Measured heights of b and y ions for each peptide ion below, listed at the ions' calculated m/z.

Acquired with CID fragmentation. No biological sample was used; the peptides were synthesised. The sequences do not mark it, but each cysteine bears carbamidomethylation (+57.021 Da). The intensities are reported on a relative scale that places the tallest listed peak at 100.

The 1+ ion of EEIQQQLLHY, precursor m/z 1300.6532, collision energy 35
372.177 2 b3
432.224 3 y3
500.235 2 b4
545.308 7 y4
628.294 5 b5
673.367 5 y5
756.352 8 b6
801.425 5 y6
869.436 24 b7
929.484 5 y7
982.520 26 b8
1042.568 16 y8
1119.579 100 b9
1171.611 5 y9

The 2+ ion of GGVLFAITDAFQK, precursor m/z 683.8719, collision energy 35
214.119 6 b3
275.171 6 y2
327.203 14 b4
355.179 1 y6 2+
422.240 32 y3
447.240 3 y8 2+
474.271 32 b5
493.277 23 y4
520.774 1 y9 2+
545.308 47 b6
577.316 16 y10 2+
608.304 68 y5
626.850 2 y11 2+
655.361 2 y12 2+
658.392 67 b7
709.352 100 y6
759.440 47 b8
822.436 75 y7
874.467 14 b9
893.473 90 y8
945.504 31 b10
1040.541 59 y9
1092.572 17 b11
1153.625 7 y10
1220.631 28 b12
1252.694 1 y11

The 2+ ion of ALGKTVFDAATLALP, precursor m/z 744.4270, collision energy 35
229.155 2 y2
242.150 1 b3
300.192 1 y3
359.218 1 b7 2+
370.245 2 b4
413.276 1 y4
416.732 1 b8 2+
452.250 1 b9 2+
471.293 1 b5
514.324 1 y5
538.293 2 b11 2+
570.361 4 b6
585.361 1 y6
594.835 9 b12 2+
623.856 1 y12 2+
630.353 86 b13 2+
656.398 2 y7
686.895 100 b14 2+
717.429 3 b7
771.425 1 y8
832.456 3 b8
903.493 4 b9
918.493 1 y9
974.531 5 b10
1017.562 1 y10
1075.578 3 b11
1118.609 1 y11
1188.662 4 b12
1246.704 1 y12
1259.699 11 b13
1303.726 1 y13
1372.783 6 b14

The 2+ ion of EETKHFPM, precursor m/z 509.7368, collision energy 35
150.058 1 y1
247.111 100 y2
259.092 5 b2
266.123 1 y4 2+
313.151 1 b5 2+
330.170 1 y5 2+
360.140 2 b3
380.694 23 y6 2+
386.685 2 b6 2+
394.180 27 y3
435.211 29 b7 2+
445.215 9 y7 2+
488.235 3 b4
531.238 7 y4
625.294 5 b5
659.333 5 y5
760.381 20 y6
772.362 56 b6
869.415 6 b7
889.424 1 y7

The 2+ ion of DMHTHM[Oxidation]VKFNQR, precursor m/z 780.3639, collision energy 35
303.178 2 y2
384.134 13 b3
385.141 3 b6 2+
417.220 14 y3
485.181 16 b4
538.277 3 y8 2+
564.289 31 y4
572.257 1 b9 2+
588.801 5 y9 2+
622.240 11 b5
629.279 1 b10 2+
657.330 41 y10 2+
692.384 34 y5
693.308 9 b11 2+
722.850 100 y11 2+
769.276 9 b6
791.452 22 y6
868.344 7 b7
938.488 17 y7
996.439 15 b8
1075.547 28 y8
1143.507 2 b9
1176.594 23 y9
1257.550 4 b10
1313.653 1 y10
1385.609 10 b11

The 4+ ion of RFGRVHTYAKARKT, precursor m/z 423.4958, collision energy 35
120.066 1 y1
159.104 1 y4 3+
173.105 1 b4 3+
181.103 1 b3 2+
201.803 1 y5 3+
238.153 6 y4 2+
248.160 2 y2
251.814 3 b6 3+
259.153 6 b4 2+
279.836 3 y7 3+
285.496 5 b7 3+
302.200 5 y5 2+
304.177 1 b2
308.688 1 b5 2+
337.719 8 y6 2+
339.851 5 b8 3+
361.198 3 b3
363.530 9 b9 3+
377.217 20 b6 2+
392.228 6 y10 3+
404.262 60 y3
406.228 15 b10 3+
419.251 1 y7 2+
427.741 10 b7 2+
429.907 2 b11 3+
444.262 1 y11 3+
463.269 1 y12 3+
469.775 11 y8 2+
475.299 51 y4
509.272 36 b8 2+
512.292 6 y13 3+
517.299 17 b4
524.639 30 b13 3+
544.791 100 b9 2+
587.838 2 y10 2+
603.394 15 y5
608.839 14 b10 2+
616.368 1 b5
644.357 1 b11 2+
674.431 11 y6
694.399 1 y12 2+
722.408 1 b12 2+
753.427 1 b6
767.934 1 y13 2+
837.494 2 y7
938.542 1 y8
1174.669 1 y10

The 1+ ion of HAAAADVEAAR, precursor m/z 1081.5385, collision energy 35
317.193 8 y3
351.178 1 b4
422.215 4 b5
446.236 3 y4
537.242 12 b6
545.304 100 y5
636.310 13 b7
660.331 9 y6
731.368 3 y7
765.353 25 b8
802.405 7 y8
836.390 26 b9
873.442 18 y9
907.427 50 b10
944.480 7 y10

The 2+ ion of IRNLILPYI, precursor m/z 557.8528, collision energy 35
249.163 1 b4 2+
270.192 1 b2
295.165 3 y2
362.247 1 b6 2+
384.235 1 b3
392.218 87 y3
410.774 6 b7 2+
492.305 20 b8 2+
497.319 1 b4
501.311 1 y8 2+
505.302 27 y4
610.404 29 b5
618.386 1 y5
723.488 100 b6
820.540 1 b7
845.513 1 y7
983.604 4 b8
1001.614 1 y8

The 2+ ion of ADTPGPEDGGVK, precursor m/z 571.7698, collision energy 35
187.071 1 b2
246.181 1 y2
288.119 10 b3
303.203 1 y3
351.177 1 y7 2+
360.224 3 y4
379.688 1 y8 2+
385.172 1 b4
428.214 100 y9 2+
442.193 2 b5
475.251 1 y5
478.738 45 y10 2+
536.251 1 y11 2+
539.246 1 b6
604.294 1 y6
668.289 1 b7
701.346 6 y7
758.368 8 y8
783.316 1 b8
840.337 1 b9
855.421 39 y9
897.358 1 b10
956.468 2 y10
996.427 2 b11
1071.495 1 y11

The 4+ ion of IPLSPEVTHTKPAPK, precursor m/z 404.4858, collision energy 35
147.113 1 y1
158.105 1 y3 2+
180.788 1 y5 3+
206.631 2 y4 2+
211.144 4 b2
214.471 1 y6 3+
244.166 1 y2
260.157 1 y7 3+
270.679 1 y5 2+
293.840 2 y8 3+
315.203 1 y3
321.203 2 y6 2+
324.228 1 b3
326.863 6 y9 3+
389.732 7 y7 2+
411.260 3 b4
412.255 3 y4
431.238 6 y12 3+
434.247 1 b12 3+
440.256 14 y8 2+
457.926 1 b13 3+
468.933 7 y13 3+
487.769 1 b9 2+
489.790 16 y9 2+
490.277 14 b14 3+
501.284 100 y14 3+
508.313 3 b5
538.293 1 b10 2+
540.350 1 y5
554.311 5 y10 2+
602.838 16 y11 2+
637.356 6 b6
641.398 1 y6
646.354 5 y12 2+
686.385 1 b13 2+
702.896 1 y13 2+
736.424 1 b7
751.422 1 y14 2+
778.457 1 y7
837.472 1 b8
974.531 1 b9
1075.578 1 b10

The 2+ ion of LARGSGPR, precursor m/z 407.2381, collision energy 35
175.119 77 y1
185.128 2 b2
237.127 3 y5 2+
243.145 38 b5 2+
272.172 6 y2
315.178 6 y6 2+
320.182 3 b7 2+
329.193 20 y3
341.230 7 b3
350.696 47 y7 2+
398.251 100 b4
416.225 6 y4
473.247 4 y5
485.283 32 b5
542.305 3 b6
629.348 1 y6
639.357 87 b7
700.385 6 y7